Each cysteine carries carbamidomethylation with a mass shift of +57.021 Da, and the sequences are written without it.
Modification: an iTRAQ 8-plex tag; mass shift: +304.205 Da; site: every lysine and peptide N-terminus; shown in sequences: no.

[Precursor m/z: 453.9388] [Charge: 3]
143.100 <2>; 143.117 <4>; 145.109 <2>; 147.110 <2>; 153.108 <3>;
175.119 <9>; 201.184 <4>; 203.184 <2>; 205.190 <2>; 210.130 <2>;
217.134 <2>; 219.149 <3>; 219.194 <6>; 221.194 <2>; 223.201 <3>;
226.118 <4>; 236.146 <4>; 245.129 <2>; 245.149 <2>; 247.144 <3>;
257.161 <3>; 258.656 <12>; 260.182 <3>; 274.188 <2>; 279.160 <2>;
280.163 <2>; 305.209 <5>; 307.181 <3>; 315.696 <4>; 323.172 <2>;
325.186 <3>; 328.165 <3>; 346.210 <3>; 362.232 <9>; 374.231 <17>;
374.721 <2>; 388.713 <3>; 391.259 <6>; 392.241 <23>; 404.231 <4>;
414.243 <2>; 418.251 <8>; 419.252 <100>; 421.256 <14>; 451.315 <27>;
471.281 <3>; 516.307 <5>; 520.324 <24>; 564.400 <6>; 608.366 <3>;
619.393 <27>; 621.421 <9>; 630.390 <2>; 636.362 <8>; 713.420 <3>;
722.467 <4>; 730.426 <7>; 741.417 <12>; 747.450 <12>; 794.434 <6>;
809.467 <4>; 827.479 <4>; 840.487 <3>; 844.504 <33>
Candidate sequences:
1) GGPPQVVFVR (confidence 0.99)
Explained intensity: 64% | Cleavages seen: 9 of 9 | From protein: Acetyl-coa carboxylase (ACC1, B7G7S4) | Location: 1217-1226 | Species: Phaeodactylum tricornutum | Observed mass: 1358.795 Da
What each peak is:
175.12,y1
219.15,VF-CO internal
226.12,PQ internal
247.14,VF internal
257.16,y2-NH3
274.19,y2
323.17,PPQ internal
325.19,PQV internal
346.21,VVF internal
362.23,b1
374.23,y6(2+)
391.26,a2
404.23,y3-NH3
414.24,y7-NH3(2+)
419.25,b2
421.26,y3
471.28,y8(2+)
516.31,b3
520.32,y4
619.39,y5
713.42,a5
730.43,y6-NH3
741.42,b5
747.45,y6
827.48,y7-NH3
840.49,b6
844.50,y7

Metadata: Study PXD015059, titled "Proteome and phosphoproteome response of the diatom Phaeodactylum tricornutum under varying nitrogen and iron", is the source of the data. Biological source: Phaeodactylum tricornutum. Sample details: material: cells. Protein cleavage by trypsin. The instrument in this experiment was LTQ Orbitrap Velos.